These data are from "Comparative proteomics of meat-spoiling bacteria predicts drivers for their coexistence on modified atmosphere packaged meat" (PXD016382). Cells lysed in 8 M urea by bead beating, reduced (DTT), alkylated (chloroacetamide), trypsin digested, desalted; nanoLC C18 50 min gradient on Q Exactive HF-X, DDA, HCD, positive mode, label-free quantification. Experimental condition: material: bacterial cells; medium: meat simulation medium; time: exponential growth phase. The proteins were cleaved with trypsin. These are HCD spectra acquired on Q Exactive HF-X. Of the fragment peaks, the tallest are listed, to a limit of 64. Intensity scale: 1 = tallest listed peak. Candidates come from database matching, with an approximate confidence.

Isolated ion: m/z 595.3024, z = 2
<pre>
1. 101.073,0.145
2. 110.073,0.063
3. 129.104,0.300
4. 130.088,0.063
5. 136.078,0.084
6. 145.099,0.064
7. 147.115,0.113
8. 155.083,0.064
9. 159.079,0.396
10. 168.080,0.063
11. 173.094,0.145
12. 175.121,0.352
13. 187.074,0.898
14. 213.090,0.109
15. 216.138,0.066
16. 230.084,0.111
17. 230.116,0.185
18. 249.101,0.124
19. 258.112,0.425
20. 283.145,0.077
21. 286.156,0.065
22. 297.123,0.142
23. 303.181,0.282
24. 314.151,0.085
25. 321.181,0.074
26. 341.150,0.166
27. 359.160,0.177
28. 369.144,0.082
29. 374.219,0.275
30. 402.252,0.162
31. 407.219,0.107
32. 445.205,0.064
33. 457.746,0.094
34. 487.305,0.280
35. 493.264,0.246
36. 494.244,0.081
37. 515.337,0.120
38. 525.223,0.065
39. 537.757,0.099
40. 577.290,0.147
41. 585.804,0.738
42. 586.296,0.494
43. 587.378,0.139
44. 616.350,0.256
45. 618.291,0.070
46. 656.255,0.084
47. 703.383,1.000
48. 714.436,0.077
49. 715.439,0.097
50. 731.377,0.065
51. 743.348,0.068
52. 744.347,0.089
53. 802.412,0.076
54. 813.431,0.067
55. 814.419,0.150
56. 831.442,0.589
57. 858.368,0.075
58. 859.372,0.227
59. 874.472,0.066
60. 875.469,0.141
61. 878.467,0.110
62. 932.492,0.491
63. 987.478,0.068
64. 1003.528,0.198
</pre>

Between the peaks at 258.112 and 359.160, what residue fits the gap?
The difference is 101.048, which corresponds to threonine (T), residue mass 101.048.

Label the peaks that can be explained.
175.121 y1 +R
303.181 y2 +Q
374.219 y3 +A
487.305 y4 +L
616.350 y5 +E
703.383 y6 +S
831.442 y7 +Q
932.492 y8 +T
1003.528 y9 +A
187.074 b2 +DA
258.112 b3 +A
359.160 b4 +T
286.156 y2-NH3
813.431 y7-H2O
814.419 y7-NH3
407.219 y7-H2O++
457.746 y8-H2O++
493.264 y9-H2O++
341.150 b4-H2O
159.079 a2
230.116 a3
586.296 parent-H2O++
145.099 int(AT-CO)
155.083 int(AT-H2O)
173.094 int(AT)
101.073 Q immonium

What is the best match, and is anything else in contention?
DAATQSELAQR
Reliability: high

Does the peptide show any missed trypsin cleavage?
No.